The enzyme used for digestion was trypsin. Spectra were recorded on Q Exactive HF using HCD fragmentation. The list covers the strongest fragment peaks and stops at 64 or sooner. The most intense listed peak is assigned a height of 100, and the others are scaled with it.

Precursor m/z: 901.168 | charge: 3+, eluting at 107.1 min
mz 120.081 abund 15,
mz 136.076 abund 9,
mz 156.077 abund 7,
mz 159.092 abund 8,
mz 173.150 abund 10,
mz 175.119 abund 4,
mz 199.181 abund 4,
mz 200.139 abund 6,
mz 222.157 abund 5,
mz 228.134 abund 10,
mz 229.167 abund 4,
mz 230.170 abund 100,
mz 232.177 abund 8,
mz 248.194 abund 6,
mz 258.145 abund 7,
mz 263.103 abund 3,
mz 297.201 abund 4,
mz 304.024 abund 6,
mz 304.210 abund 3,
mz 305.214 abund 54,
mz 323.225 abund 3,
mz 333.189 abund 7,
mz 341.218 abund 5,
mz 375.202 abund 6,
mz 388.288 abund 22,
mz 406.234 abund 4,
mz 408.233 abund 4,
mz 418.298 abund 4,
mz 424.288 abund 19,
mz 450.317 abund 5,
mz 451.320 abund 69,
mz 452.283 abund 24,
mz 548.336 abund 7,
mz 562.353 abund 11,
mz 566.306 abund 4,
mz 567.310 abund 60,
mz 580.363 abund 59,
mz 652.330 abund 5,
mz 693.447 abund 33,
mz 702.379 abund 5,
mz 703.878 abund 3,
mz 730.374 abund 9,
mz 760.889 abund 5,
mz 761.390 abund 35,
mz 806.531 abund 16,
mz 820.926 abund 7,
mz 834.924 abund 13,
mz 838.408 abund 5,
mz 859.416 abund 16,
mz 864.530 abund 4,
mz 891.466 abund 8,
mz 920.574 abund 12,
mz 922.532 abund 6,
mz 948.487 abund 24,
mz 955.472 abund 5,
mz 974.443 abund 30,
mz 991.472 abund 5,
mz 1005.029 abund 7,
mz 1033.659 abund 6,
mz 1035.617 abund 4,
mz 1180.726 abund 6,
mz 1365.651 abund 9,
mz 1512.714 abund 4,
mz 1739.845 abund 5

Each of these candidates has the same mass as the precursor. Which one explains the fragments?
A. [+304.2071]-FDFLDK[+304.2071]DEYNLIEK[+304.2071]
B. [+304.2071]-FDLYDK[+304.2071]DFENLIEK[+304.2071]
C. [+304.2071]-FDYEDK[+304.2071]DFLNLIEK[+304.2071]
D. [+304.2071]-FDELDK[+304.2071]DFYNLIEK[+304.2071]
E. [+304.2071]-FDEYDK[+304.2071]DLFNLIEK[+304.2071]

Candidate C. Matched b and y ions stand at 10 for A, 10 for B, 19 for C, 10 for D and 16 for E.

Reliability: high, 99%
Interpreted peaks: 120.081 -> imm F | 136.076 -> imm Y | 200.139 -> int LN-28 | 228.134 -> int LN | 263.103 -> int DF | 305.214 -> tag ion | 341.218 -> int LNL | 375.202 -> int FLN | 424.288 -> a1 | 451.320 -> y1 | 452.283 -> b1 | 548.336 -> int DK[+304.2071] | 562.353 -> y2-18 | 567.310 -> b2 | 580.363 -> y2 | 693.447 -> y3 | 702.379 -> a3 | 703.878 -> b6^2+ | 730.374 -> b3 | 761.390 -> b7^2+ | 806.531 -> y4 | 834.924 -> b8^2+ | 859.416 -> b4 | 864.530 -> y9^2+ | 891.466 -> b9^2+ | 920.574 -> y5 | 948.487 -> b10^2+ | 974.443 -> b5 | 1005.029 -> b11^2+ | 1033.659 -> y6 | 1180.726 -> y7